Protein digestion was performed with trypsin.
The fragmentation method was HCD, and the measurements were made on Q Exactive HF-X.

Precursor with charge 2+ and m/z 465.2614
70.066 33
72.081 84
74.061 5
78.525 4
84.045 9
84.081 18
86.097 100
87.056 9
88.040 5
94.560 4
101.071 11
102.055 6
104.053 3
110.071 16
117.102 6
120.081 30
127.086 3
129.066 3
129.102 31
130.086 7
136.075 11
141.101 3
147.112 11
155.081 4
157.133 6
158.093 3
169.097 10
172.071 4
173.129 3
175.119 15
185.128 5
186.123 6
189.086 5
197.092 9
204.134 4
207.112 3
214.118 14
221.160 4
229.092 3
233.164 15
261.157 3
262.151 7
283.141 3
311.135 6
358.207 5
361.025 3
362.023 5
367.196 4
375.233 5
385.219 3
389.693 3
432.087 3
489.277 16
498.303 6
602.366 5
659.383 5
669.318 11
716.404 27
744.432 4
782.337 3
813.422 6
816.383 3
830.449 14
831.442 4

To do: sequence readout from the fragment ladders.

The neutral mass calculated from the precursor m/z 465.2614 and charge 2+ is 928.508 Da.

y ions read from the C-terminal end; the starting point is water plus a proton (19.018):
y1 175.119: +156.101 = R
y2 262.151: +87.032 = S
y3 375.233: +113.082 = L/I
y4 489.277: +114.044 = N
y5 602.366: +113.089 = L/I
y6 659.383: +57.017 = G
y7 716.404: +57.021 = G
y8 830.449: +114.045 = N
What remains between the final y ion and the whole peptide (MH+)? 99.07 = V

So the match is VNGGLNLSR, and its mass works out to 928.509 Da. Telling L from I takes more than these masses.

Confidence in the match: near certain, 99%
Ion assignments:
- immonium V, 72.081
- immonium L/I, 86.097
- immonium N, 87.056
- y1-NH3+, 158.093
- int(NG), 172.071
- y1+, 175.119
- a2+, 186.123
- b2-NH3+, 197.092
- b2+, 214.118
- int(NGG), 229.092
- y2+, 262.151
- b4-NH3+, 311.135
- y3-NH3+, 358.207
- y3+, 375.233
- y4+, 489.277
- y5+, 602.366
- y6+, 659.383
- y7+, 716.404
- y8-NH3+, 813.422
- y8+, 830.449